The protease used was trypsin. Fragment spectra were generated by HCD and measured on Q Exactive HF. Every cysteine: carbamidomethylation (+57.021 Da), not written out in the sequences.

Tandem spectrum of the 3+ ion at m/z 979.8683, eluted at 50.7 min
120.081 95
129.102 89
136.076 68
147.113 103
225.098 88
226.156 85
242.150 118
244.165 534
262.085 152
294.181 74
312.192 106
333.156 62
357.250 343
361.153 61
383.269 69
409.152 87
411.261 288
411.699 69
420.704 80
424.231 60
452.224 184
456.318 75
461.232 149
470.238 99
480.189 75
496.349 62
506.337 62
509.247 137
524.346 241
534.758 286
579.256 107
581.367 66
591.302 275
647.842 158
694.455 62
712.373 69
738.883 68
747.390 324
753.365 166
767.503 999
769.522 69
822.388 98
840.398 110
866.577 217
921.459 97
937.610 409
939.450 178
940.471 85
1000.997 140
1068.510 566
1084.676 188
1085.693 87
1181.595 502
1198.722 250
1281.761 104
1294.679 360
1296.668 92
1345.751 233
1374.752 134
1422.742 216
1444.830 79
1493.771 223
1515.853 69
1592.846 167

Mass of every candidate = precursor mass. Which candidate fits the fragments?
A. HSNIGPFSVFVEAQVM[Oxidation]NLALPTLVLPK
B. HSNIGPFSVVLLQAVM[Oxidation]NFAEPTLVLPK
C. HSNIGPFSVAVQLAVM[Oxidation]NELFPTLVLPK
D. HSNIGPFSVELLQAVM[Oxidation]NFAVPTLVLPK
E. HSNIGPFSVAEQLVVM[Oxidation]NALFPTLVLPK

Option D, HSNIGPFSVELLQAVM[Oxidation]NFAVPTLVLPK.

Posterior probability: 0.99
Fragment ions: 147.113 -> y1, 244.165 -> y2, 357.250 -> y3, 456.318 -> y4, 767.503 -> y7, 866.577 -> y8, 937.610 -> y9, 1084.676 -> y10, 1198.722 -> y11, 1345.751 -> y12, 1444.830 -> y13, 1515.853 -> y14, 225.098 -> b2, 452.224 -> b4, 509.247 -> b5, 753.365 -> b7, 840.398 -> b8, 420.704 -> b8 2+, 470.238 -> b9 2+, 1068.510 -> b10, 534.758 -> b10 2+, 1181.595 -> b11, 591.302 -> b11 2+, 1294.679 -> b12, 647.842 -> b12 2+, 1422.742 -> b13, 1493.771 -> b14, 747.390 -> b14 2+, 1592.846 -> b15, 1000.997 -> b18 2+, 129.102 -> y1-H2O, 226.156 -> y2-H2O, 1281.761 -> y12-CH4SO, 822.388 -> b8-H2O, 411.699 -> b8-H2O 2+, 921.459 -> b9-H2O, 461.232 -> b9-H2O 2+, 738.883 -> b14-NH3 2+, 424.231 -> a4, 242.150 -> int. LQ, 262.085 -> int. M[Oxidation]N, 294.181 -> int. PTL-H2O, 312.192 -> int. PTL, 333.156 -> int. NFA, 361.153 -> int. VM[Oxidation]N, 409.152 -> int. M[Oxidation]NF, 411.261 -> int. VPTL, 480.189 -> int. M[Oxidation]NFA, 524.346 -> int. PTLVL, 120.081 -> Imm-F